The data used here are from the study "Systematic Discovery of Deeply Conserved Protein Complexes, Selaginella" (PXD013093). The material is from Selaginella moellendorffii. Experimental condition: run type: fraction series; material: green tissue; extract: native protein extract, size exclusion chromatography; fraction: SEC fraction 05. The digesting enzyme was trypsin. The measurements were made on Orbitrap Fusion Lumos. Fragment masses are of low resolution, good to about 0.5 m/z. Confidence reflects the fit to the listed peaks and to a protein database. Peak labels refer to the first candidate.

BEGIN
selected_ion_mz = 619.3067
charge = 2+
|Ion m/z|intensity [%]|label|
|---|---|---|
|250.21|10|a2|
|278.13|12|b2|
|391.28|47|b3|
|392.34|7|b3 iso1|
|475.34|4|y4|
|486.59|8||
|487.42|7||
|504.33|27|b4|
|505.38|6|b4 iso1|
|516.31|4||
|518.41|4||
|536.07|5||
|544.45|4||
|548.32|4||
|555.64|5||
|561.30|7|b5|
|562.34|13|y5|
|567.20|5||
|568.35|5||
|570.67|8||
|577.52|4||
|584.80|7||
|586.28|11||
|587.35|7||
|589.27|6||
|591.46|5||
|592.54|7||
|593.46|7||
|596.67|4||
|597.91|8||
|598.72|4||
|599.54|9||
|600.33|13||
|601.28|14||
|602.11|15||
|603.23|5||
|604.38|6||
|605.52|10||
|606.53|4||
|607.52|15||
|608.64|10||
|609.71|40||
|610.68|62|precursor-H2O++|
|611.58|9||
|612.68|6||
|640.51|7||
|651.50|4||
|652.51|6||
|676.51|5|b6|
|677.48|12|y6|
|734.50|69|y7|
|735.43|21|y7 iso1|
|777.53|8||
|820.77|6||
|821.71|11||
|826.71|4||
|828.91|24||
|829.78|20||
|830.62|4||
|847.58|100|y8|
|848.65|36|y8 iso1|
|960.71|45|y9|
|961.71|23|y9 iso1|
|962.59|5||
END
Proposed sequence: NYILGDSAQEK [high, 99%]
PTMs: none
Monoisotopic mass: 1236.5986 Da
Bond coverage: 6 of 10
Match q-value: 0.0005